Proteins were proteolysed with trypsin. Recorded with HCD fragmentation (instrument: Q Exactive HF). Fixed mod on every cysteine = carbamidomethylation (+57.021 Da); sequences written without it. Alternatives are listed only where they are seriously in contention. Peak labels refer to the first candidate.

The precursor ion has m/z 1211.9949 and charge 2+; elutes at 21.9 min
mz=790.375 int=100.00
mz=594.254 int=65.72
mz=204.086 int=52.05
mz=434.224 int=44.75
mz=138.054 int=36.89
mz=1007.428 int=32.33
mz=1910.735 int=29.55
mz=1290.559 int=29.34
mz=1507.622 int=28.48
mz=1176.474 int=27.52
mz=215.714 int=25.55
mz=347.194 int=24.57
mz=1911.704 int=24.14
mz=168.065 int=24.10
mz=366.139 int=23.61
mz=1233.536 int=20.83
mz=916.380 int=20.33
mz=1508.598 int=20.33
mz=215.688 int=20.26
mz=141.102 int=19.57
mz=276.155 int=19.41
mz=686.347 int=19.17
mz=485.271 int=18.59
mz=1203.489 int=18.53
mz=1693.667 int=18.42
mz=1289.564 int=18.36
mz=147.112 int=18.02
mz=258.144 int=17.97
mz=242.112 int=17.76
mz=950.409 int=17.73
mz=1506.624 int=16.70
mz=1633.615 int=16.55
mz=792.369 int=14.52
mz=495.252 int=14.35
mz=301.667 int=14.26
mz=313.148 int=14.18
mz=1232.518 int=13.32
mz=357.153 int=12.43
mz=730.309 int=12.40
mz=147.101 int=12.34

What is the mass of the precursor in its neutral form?
2421.975 Da, from (m/z − 1.00728) × 2.

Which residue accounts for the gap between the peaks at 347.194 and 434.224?
The match is serine (S): gap 87.030, residue mass 87.032.

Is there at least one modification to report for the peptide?
Yes, the peptide bears deamidation on Q15.

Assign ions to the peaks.
y1+ +K = 147.112 | y2+ +E = 276.155 | y3+ +A = 347.194 | y4+ +S = 434.224 | y5+ +C = 594.254 | y7+ +PV = 790.375 | y8+ +C = 950.409 | y9+ +G = 1007.428 | y11+ +PQ[+0.9840] = 1233.536 | y12+ +G = 1290.559 | y14+ +GC = 1507.622 | y16+ +GE = 1693.667 | y18+ +GC = 1910.735 | y23++ = 1176.474 | b4+ = 313.148 | b8+ = 730.309 | b10+ +GE = 916.380 | b17+ = 1633.615 | y2-H2O+ = 258.144 | b6-H2O+ = 495.252 | a2+ = 141.102 | precursor-NH3++ = 1203.489 | int PGS = 242.112

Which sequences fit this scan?
APGSSLGCGEGCGPQ[+0.9840]GCPVCSAEK
Reliability: 0.95

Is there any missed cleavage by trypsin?
Zero.